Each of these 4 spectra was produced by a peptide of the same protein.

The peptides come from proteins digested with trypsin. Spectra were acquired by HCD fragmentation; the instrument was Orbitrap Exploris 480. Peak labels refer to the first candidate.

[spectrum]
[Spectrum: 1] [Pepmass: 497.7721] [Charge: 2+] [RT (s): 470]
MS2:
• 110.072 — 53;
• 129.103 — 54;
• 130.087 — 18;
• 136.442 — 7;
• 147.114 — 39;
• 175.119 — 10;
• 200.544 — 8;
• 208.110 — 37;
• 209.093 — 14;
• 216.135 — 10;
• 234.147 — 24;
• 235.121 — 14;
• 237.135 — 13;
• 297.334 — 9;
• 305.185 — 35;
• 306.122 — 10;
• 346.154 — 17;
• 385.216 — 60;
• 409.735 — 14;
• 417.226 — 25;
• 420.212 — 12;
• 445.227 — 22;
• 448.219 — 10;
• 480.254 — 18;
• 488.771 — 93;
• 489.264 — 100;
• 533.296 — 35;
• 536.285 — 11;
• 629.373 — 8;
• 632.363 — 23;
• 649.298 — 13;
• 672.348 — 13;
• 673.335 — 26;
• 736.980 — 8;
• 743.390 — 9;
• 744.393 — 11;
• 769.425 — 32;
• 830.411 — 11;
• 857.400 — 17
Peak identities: precursor-17^2 = 489.264, precursor-18^2 = 488.771, y(7)^2 = 385.216, y(1)-18 = 129.103, Imm-H = 110.072, y(1) = 147.114, b(2)-18 = 208.110, y(5) = 533.296, y(3) = 305.185, y(7) = 769.425, b(6)-17 = 673.335, y(2) = 234.147, y(6) = 632.363, b(4)-17 = 445.227, y(1)-17 = 130.087, b(3)-17 = 346.154, internal PH = 235.121, b(2)-17 = 209.093, internal HV = 237.135, b(6)-18 = 672.348, y(4) = 420.212, b(8)-18 = 830.411, y(2)-18 = 216.135, b(7)-18 = 743.390
Proposed peptide: QPHVIDASK
Chance of being right: 99%

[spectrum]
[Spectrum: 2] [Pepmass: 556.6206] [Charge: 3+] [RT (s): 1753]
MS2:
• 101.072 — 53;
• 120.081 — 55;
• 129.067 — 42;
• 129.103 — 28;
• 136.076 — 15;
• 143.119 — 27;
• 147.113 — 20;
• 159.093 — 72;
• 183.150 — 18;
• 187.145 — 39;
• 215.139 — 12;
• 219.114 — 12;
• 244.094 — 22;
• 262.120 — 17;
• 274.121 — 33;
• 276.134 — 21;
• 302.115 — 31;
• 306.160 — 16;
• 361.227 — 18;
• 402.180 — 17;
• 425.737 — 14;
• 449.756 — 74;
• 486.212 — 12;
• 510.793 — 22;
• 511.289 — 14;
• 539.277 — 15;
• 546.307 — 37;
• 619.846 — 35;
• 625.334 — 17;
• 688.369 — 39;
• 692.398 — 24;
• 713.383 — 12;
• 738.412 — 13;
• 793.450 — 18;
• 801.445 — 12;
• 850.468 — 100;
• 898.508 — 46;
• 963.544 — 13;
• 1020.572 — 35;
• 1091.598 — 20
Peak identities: y(9) = 850.468, Imm-W = 159.093, Imm-F = 120.081, a(2) = 101.072, b(2) = 129.067, y(12)^2 = 546.307, y(11) = 1020.572, y(13)^2 = 619.846, internal DW-28 = 274.121, internal DW = 302.115, y(1)-18 = 129.103, y(7) = 692.398, y(11)^2 = 510.793, b(3) = 244.094, internal FAG = 276.134, y(1) = 147.113, y(8) = 793.450, y(9)^2 = 425.737, y(10) = 963.544, internal FA = 219.114
Proposed peptide: GADWFAGIGTATSKGTK
Chance of being right: 99%

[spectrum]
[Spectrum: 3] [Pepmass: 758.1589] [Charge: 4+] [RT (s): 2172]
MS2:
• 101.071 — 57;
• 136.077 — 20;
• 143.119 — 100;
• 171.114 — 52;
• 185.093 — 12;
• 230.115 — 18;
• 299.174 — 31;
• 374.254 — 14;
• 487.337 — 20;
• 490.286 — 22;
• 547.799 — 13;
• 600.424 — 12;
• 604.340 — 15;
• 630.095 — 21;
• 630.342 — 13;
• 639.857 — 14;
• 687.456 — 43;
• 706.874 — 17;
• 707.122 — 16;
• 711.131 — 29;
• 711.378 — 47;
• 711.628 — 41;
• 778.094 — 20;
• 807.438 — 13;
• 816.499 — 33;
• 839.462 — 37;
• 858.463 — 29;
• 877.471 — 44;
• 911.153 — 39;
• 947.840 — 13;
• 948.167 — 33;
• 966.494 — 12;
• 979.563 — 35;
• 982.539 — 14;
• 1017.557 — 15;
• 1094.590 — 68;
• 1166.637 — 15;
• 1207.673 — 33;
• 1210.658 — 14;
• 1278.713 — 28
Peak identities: a(2) = 143.119, y(9) = 1094.590, Imm-Q = 101.071, b(2) = 171.114, y(26)^3 = 877.471, y(6) = 687.456, y(27)^3 = 911.153, y(24)^3 = 839.462, y(8) = 979.563, y(10) = 1207.673, y(7) = 816.499, b(3) = 299.174, y(25)^3 = 858.463, y(11) = 1278.713, y(8)^2 = 490.286, y(4) = 487.337, Imm-Y = 136.077, y(22)^3 = 778.094, internal QT = 230.115, y(18)^2 = 1017.557, y(10)^2 = 604.340, y(22)^2 = 1166.637, y(3) = 374.254, y(11)^2 = 639.857, y(9)^2 = 547.799, y(5) = 600.424, internal PS = 185.093
Proposed peptide: AVQTGGPSGGALANKDLDVAIDYESLIARK
Chance of being right: 99%

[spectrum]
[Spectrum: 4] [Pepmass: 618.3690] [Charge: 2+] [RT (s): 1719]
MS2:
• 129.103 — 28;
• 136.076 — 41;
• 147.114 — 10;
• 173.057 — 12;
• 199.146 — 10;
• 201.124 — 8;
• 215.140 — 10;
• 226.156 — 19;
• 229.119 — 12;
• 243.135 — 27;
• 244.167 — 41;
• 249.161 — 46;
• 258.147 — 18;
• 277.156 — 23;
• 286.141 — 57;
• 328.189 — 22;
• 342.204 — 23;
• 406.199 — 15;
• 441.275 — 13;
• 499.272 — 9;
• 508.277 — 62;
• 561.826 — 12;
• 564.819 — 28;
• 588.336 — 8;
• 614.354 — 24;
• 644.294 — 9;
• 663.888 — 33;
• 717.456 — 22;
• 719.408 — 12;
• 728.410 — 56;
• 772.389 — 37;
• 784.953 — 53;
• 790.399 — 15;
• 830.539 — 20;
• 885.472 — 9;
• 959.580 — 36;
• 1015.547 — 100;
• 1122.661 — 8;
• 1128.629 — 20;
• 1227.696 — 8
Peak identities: a(2) = 249.161, Imm-Y = 136.076, y(8) = 959.580, y(1)-18 = 129.103, b(5)-18 = 614.354, internal ILD = 342.204, b(2) = 277.156, y(6) = 717.456, y(7) = 830.539, b(3) = 406.199, y(9)^2 = 561.826, y(1) = 147.114
Proposed peptide: LYEILDKITK
Chance of being right: 99%
Likely interfering peptide: DGLLEVVLPKSDESKPK, 3+, precursor 618.68. Ions: b(2) = 173.057, y(2) = 244.167, b(3) = 286.141, y(5) = 588.336, y(7) = 790.399, y(9) = 1015.547, y(10) = 1128.629, y(11) = 1227.696

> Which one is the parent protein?
NADH-quinone oxidoreductase subunit F (C3Y92_00835, A0A4P6HFD4, Solidesulfovibrio carbinolicus).

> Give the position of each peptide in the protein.
GADWFAGIGTATSKGTK (229-245), AVQTGGPSGGALANKDLDVAIDYESLIARK (286-315), LYEILDKITK (361-370), QPHVIDASK (463-471).

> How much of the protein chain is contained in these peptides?
The peptides cover 66 of the 490 residues, i.e. 13%.